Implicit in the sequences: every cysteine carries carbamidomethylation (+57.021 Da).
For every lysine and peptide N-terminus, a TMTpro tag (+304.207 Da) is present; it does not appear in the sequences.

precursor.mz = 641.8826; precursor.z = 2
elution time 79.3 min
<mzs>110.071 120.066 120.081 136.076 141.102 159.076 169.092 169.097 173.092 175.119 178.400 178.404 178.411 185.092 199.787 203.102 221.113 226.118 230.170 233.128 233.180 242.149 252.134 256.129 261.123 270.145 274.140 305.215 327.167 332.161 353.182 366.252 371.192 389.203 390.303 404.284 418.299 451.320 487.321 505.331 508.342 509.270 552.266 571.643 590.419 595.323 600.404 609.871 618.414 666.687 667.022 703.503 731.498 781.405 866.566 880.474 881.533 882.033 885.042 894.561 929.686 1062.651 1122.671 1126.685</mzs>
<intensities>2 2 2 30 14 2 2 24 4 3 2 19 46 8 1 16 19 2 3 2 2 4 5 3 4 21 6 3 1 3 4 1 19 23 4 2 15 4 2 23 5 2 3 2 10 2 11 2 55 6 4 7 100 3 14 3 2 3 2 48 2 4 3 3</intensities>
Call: LSILYPATT
Estimated probability: 99%
Modified residues: only the fixed ones
Molecular formula: C54[13C]7H100N10[15N]2O17
Theoretical neutral mass: 1281.7505 Da
Share of listed intensity explained: 76%
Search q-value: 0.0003
From protein: Peroxiredoxin-6 (PRDX6, P30041)
Species: Homo sapiens
Neutral mass: 1281.751 Da
Specificity: one end was not made by the enzyme
Residues the ladder does not order: P6-A7
Ions assigned: 120.066 y1, 136.076 Y immonium, 141.102 int PA-CO, 169.097 int PA, 173.092 int AT, 203.102 y2-H2O, 221.113 y2, 233.128 int YP-CO, 252.134 int PAT-H2O, 261.123 int YP, 270.145 int PAT, 274.140 y3-H2O, 305.215 cleaved tag, 332.161 int YPA, 371.192 y4-H2O, 389.203 y4, 390.303 a1, 418.299 b1, 487.321 b2-H2O, 505.331 b2, 552.266 y5, 590.419 a3, 600.404 b3-H2O, 618.414 b3, 703.503 a4, 731.498 b4, 866.566 a5, 894.561 b5, 1062.651 b7

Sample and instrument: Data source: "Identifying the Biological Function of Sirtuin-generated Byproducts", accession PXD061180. This one is from Homo sapiens. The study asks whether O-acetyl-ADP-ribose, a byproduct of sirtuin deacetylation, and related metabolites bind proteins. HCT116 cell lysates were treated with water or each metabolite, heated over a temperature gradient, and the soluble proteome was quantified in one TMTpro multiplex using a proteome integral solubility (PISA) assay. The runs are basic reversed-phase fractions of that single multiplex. Sample conditions: strain: HCT116; material: cell lysate; extract: soluble fraction after 48-58 °C heat gradient; multiplexed treatments: water control, O-acetyl-ADP-ribose, ADP-ribose, nicotinamide, NAD, AMP (1 mM each). The protease here was trypsin. The spectra come from Orbitrap Fusion Lumos, and fragmentation was by HCD.